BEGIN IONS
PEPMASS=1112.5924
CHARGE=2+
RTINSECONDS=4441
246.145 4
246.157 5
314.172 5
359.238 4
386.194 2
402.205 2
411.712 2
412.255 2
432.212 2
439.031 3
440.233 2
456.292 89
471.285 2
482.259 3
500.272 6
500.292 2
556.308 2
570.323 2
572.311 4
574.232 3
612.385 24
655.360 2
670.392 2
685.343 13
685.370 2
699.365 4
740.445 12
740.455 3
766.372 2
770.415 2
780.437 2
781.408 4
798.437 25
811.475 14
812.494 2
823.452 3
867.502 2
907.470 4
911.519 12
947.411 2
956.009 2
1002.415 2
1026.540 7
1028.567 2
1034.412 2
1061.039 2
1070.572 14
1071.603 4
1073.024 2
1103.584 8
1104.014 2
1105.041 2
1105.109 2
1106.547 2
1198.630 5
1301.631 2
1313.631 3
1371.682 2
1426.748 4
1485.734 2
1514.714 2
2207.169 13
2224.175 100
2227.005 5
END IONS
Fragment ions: 246.157 y2, 314.172 b3, 359.238 y3, 412.255 internal ANII, 456.292 y4, 482.259 b5-H2O, 500.272 b5, 612.385 y6, 685.343 b7, 740.445 y7, 770.415 y14^2, 780.437 b8-H2O, 781.408 b8-NH3, 798.437 b8, 811.475 y8, 911.519 b9, 956.009 y18^2, 1026.540 b10, 1070.572 y10, 1103.584 prec-H2O^2, 1198.630 y11, 1426.748 y13, 2224.175 prec
Rank 1: LAEVSANIIDQC[+57.0215]VAQGVPLAR [secure, 99%]
Mods: carbamidomethylation on C12
Chemical formula: C95H162N28O31S
Monoisotopic mass: 2223.1682 Da
Share of listed intensity explained: 77%
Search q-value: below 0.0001
Observed mass: 2223.170 Da
Order taken from the database: L1-E3, V4-S5, A6-N7, C12-V13, G16-V17, A20-R21

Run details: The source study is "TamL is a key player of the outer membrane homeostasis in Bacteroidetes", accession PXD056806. The biological material was derived from Flavobacterium johnsoniae. Experimental condition: medium: CYE medium. Cleavage enzyme: trypsin. Instrument used: timsTOF Pro.